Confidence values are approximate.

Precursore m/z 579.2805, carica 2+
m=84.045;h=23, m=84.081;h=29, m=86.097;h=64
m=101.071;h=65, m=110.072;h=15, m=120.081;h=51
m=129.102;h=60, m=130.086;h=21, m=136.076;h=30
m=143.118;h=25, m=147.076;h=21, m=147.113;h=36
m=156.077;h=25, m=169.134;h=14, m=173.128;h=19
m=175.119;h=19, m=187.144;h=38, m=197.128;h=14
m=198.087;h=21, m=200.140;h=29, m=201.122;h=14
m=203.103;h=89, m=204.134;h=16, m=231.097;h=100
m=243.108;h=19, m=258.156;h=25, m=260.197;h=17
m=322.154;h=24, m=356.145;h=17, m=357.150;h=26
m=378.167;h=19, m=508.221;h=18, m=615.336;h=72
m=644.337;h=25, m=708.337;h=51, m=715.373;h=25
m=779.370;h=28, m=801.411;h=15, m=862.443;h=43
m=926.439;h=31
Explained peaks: 147.113 (y1); 260.197 (y2); 615.336 (y5); 801.411 (y6); 243.108 (b2); 357.150 (b3); 129.102 (y1-H2O); 130.086 (y1-NH3); 101.071 (a1); 356.145 (int. PEE); 84.045 (Imm-E-H2O); 84.081 (Imm-K-NH3); 86.097 (Imm-L/I)
Hits:
1) [Carbamidomethyl]-ANNWPEELK (confidence 75%)
Observed mass: 1156.546 Da

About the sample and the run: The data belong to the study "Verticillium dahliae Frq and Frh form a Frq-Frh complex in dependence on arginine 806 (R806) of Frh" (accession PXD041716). The sample was taken from Verticillium dahliae JR2. The sample: strain: JR2; material: mycelium; medium: simulated xylem medium; time: 2 days; extract: GFP pull-down eluate. enzyme=trypsin. The mass spectrometer was Q Exactive HF. Note that fragments of known charge are reported as if singly charged.